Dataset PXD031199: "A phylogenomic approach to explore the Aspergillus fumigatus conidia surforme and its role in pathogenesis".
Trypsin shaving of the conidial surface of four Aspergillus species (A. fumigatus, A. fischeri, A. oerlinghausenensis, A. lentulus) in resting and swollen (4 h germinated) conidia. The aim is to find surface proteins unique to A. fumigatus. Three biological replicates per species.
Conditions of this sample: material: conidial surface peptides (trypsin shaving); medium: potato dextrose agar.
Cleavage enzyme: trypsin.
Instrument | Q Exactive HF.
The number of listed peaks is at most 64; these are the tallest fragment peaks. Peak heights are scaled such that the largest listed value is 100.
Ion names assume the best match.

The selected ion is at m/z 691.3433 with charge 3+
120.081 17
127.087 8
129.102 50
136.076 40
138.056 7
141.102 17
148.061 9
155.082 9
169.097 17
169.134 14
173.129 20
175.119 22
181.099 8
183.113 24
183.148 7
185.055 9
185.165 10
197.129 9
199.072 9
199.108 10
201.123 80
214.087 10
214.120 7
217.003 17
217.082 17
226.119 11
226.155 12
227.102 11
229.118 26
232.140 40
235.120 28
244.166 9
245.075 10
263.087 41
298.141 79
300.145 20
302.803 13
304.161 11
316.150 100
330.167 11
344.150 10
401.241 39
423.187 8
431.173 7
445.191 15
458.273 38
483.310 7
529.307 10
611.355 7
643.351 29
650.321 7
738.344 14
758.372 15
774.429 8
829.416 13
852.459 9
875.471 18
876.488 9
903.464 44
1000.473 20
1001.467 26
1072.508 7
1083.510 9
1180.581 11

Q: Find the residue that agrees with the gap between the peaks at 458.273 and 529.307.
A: Peak-to-peak difference 71.034; matches alanine (A), residue mass 71.037.

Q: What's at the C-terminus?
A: That is arginine (R).

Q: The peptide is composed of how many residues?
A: Length: 20 residues.

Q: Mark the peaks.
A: {"175.119": "y1 +R", "458.273": "y4 +PVS", "529.307": "y5 +A", "643.351": "y6 +N", "758.372": "y7 +D", "829.416": "y8 +A", "1001.467": "y10 +GD", "1072.508": "y11 +A", "214.120": "b3 +GGV", "483.310": "b5 +LR", "611.355": "b6 +Q", "774.429": "b7 +Y", "903.464": "b8 +E", "875.471": "a8", "226.119": "int. PAG", "298.141": "int. EPA", "136.076": "imm(Y)"}

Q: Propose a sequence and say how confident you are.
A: GGVLRQYEPAGDADNAPVSR
Probability correct: 99%
Runners-up: nothing close

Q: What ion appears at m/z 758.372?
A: The ion y7 accounts for m/z 758.372: the last 7 residues (DNAPVSR), charge 1+.

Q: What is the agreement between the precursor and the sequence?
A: The m/z should be 691.3434 in theory, so the error is -0.1 ppm.

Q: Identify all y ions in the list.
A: y1, y4, y5, y6, y7, y8, y10 and y11.

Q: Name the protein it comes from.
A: Saccharopine dehydrogenase family protein (CAN33_003480, A0A505HT64, Aspergillus niger), residues 319 to 338; the same sequence is also encoded elsewhere (other genes: 6).